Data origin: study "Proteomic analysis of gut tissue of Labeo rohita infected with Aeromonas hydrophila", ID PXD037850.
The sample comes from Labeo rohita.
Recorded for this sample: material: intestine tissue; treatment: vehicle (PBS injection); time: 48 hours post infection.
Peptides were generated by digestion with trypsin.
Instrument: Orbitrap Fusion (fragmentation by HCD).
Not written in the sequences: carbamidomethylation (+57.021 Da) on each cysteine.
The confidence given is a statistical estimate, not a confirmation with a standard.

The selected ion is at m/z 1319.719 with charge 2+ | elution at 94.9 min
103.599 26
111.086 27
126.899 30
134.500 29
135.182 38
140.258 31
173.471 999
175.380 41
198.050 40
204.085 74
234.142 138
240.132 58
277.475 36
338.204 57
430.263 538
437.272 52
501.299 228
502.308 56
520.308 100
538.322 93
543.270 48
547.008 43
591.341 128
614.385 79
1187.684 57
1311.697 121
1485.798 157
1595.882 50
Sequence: (-17.03)-QLLVTASNSQKPSDSALTSLLAPVSK, high
Formula: C115H196N30O40; Theoretical neutral mass: 2637.4225 Da; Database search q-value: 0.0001; Protein match: Adenylyl cyclase-associated protein (H4Q32_006205, A0ABQ8LQF4); Position in protein: 98-123; Taxon: Labeo rohita; Neutral mass: 2637.423 Da; Order not shown by the fragments: Q1-L3, A6-K11, P12-L20, P23-V24, S25-K26
Ions assigned:
103.599 26 unassigned
111.086 27 unassigned
126.899 30 unassigned
134.500 29 unassigned
135.182 38 unassigned
140.258 31 unassigned
173.471 999 unassigned
175.380 41 unassigned
198.050 40 unassigned
204.085 74 unassigned
234.142 138 y2
240.132 58 unassigned
277.475 36 unassigned
338.204 57 b3
430.263 538 y4
437.272 52 b4
501.299 228 y5
502.308 56 unassigned
520.308 100 b5-H2O
538.322 93 b5
543.270 48 unassigned
547.008 43 unassigned
591.341 128 b6-H2O
614.385 79 y6
1187.684 57 unassigned
1311.697 121 unassigned
1485.798 157 y15
1595.882 50 y16-H2O